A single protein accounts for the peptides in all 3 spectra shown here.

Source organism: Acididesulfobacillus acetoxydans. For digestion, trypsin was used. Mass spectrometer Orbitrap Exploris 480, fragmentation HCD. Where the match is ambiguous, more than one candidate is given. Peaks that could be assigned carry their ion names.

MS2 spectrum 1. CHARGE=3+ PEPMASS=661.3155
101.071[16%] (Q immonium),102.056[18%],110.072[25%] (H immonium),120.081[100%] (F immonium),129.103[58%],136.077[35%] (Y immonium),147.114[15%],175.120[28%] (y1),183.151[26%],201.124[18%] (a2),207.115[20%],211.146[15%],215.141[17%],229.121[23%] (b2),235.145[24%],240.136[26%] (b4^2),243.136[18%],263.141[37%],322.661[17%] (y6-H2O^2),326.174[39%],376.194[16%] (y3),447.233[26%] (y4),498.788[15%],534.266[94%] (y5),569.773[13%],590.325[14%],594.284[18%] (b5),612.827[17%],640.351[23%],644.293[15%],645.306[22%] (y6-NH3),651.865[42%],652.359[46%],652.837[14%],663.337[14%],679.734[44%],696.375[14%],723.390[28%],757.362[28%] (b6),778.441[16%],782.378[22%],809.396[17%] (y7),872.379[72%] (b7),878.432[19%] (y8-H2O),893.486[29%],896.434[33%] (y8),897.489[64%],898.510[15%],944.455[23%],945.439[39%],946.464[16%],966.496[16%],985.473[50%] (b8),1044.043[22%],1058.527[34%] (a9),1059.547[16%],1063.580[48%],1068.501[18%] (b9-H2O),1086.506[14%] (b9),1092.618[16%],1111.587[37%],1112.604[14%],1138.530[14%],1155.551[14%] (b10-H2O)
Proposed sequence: DILHDYDLTSFQSASNR
Confidence: 99%

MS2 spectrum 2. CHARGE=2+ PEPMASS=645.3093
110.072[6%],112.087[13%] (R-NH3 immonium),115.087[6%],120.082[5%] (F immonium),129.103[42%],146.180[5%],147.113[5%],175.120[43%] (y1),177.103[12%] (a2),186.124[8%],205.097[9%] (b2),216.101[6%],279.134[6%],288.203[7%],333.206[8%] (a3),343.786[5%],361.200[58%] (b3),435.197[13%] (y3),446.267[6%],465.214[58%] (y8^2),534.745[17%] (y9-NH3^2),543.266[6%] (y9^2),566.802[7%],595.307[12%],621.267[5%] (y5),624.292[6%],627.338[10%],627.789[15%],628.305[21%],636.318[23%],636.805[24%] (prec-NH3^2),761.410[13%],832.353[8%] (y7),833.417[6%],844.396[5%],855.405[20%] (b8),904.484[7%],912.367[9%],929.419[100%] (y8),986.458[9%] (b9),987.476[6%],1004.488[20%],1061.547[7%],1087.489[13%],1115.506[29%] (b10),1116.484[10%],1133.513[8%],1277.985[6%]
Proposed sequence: GFRPPNGEMER
Confidence: 99%

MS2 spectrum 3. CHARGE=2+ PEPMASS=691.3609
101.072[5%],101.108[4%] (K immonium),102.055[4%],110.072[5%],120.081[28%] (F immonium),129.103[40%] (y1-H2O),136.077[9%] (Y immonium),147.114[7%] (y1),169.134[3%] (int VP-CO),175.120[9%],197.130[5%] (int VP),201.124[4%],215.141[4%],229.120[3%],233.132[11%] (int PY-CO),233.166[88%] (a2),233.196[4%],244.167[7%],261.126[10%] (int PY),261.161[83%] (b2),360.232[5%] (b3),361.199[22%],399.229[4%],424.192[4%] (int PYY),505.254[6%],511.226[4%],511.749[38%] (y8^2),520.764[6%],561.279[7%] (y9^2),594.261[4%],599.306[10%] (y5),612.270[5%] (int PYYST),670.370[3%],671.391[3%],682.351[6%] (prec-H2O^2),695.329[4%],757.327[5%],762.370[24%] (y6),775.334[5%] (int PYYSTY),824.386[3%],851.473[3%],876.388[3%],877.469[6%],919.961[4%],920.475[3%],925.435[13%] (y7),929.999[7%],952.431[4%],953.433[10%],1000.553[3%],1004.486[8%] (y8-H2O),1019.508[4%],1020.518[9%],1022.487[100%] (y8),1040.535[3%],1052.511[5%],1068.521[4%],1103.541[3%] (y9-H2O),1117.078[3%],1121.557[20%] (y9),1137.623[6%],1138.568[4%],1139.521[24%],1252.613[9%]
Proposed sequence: FIVPYYSTYTK
Confidence: 99%

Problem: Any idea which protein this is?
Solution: Glycosyltransferase RgtA/B/C/D-like domain-containing protein (DEACI_0191, A0A8S0Y1K5).

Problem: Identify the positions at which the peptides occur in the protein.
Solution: DILHDYDLTSFQSASNR (474-490), GFRPPNGEMER (524-534), FIVPYYSTYTK (573-583).

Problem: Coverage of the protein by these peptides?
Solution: The peptides include 39 of the 731 residues of the protein (5%).